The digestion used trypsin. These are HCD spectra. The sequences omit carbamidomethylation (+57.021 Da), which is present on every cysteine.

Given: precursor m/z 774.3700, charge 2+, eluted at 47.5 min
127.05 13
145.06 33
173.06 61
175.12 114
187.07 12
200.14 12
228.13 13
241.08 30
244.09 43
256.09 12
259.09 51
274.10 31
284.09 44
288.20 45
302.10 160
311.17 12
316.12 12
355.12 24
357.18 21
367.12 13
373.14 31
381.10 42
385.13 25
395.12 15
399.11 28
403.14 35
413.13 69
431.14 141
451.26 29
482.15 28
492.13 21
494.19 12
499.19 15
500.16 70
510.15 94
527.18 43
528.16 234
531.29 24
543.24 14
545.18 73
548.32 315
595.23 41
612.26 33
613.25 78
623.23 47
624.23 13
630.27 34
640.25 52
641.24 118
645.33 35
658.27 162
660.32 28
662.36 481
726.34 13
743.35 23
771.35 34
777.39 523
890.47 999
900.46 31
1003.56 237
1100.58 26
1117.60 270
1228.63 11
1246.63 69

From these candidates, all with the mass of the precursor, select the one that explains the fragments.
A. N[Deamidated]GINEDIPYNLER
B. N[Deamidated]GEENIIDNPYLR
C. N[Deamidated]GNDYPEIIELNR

B, sequence N[Deamidated]GEENIIDNPYLR. Ion types: b and y; matched: 3 for A, 16 for B and 3 for C.

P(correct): 0.99
Assignments: a2 = 145.06, b2 = 173.06, y1 = 175.12, internal-GE = 187.07, internal-NI-CO = 200.14, internal-NI = 228.13, internal-EE-H2O = 241.08, internal-EN = 244.09, internal-EE = 259.09, a3 = 274.10, b3-H2O = 284.09, y2 = 288.20, b3 = 302.10, internal-GEE = 316.12, internal-EEN-H2O = 355.12, internal-ENI = 357.18, internal-EEN = 373.14, a4 = 403.14, b4-H2O = 413.13, b4 = 431.14, y3 = 451.26, b5-H2O = 527.18, b5-NH3 = 528.16, y4-NH3 = 531.29, b5 = 545.18, y4 = 548.32, a6 = 630.27, b6-H2O = 640.25, b6-NH3 = 641.24, y5-NH3 = 645.33, b6 = 658.27, y5 = 662.36, a7 = 743.35, b7 = 771.35, y6 = 777.39, y7 = 890.47, y8 = 1003.56, y9-NH3 = 1100.58, y9 = 1117.60, y10-H2O = 1228.63, y10 = 1246.63